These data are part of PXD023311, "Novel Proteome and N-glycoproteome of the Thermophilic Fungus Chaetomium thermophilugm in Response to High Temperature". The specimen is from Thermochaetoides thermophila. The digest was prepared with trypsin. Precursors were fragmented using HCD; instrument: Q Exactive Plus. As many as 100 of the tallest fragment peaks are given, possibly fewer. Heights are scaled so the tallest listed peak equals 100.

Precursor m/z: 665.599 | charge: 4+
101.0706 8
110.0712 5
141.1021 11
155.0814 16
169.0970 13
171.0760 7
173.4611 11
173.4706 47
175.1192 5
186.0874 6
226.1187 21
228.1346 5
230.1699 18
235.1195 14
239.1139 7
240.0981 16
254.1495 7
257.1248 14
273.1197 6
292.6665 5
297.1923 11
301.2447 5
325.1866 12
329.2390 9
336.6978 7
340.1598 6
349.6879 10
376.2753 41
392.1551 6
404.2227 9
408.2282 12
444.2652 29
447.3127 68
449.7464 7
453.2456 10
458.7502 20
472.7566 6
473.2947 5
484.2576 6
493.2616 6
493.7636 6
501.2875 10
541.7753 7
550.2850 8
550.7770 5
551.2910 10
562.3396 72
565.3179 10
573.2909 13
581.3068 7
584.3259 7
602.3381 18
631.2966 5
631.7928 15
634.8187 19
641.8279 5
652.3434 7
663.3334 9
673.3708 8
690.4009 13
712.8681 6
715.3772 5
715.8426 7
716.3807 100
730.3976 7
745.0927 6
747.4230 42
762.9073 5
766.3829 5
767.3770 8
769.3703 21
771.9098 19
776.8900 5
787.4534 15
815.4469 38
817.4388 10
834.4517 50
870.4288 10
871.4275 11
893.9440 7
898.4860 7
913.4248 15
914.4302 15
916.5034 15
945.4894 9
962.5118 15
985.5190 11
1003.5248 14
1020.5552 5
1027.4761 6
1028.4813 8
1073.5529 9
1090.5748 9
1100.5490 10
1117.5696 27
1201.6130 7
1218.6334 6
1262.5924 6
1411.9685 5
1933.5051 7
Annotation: 376.2753 is y1 +K[TMT6plex]; 447.3127 is y2 +A; 562.3396 is y3 +D; 690.4009 is y4 +Q; 747.4230 is y5 +G; 834.4517 is y6 +S; 962.5118 is y7 +Q; 1090.5748 is y8 +Q; 1218.6334 is y9 +Q; 771.9098 is y13^2; 329.2390 is b1 +[TMT6plex]-V; 444.2652 is b2 +N[Deamidated]; 501.2875 is b3 +G; 602.3381 is b4 +T; 716.3807 is b5 +N; 815.4469 is b6 +V; 916.5034 is b7 +T; 1003.5248 is b8 +S; 1117.5696 is b9 +N; 673.3708 is y4-NH3; 336.6978 is y4-H2O^2; 730.3976 is y5-NH3; 945.4894 is y7-NH3; 472.7566 is y7-H2O^2; 1073.5529 is y8-NH3; 1201.6130 is y9-NH3; 762.9073 is y13-H2O^2; 484.2576 is b3-NH3; 584.3259 is b4-H2O; 898.4860 is b7-H2O; 985.5190 is b8-H2O; 1100.5490 is b9-NH3; 301.2447 is a1; 473.2947 is a3; 787.4534 is a6; 141.1021 is internal PA-CO; 169.0970 is internal PA; 186.0874 is internal GQ; 226.1187 is internal PAG; 228.1346 is internal VQ; 257.1248 is internal QQ; 273.1197 is internal GTN; 325.1866 is internal PAGV; 340.1598 is internal NPAG; 453.2456 is internal PAGVQ; 581.3068 is internal PAGVQQ; 101.0706 is imm(Q); 230.1699 is tag ion
Plausible peptides:
1. [TMT6plex]-VN[Deamidated]GTNVTSNPAGVQQQSGQDAK[TMT6plex] [almost certain]
Modified residues: a TMT 6/10/11-plex tag on the N-terminus, deamidation on N2 and a TMT 6/10/11-plex tag on K22
Formula: C104[13C]8H185N31[15N]2O41
Calculated mass: 2658.3615 Da
Cleavages seen: 18 of 21
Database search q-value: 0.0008
Species: Chaetomium thermophilum
Precursor neutral mass: 2658.367 Da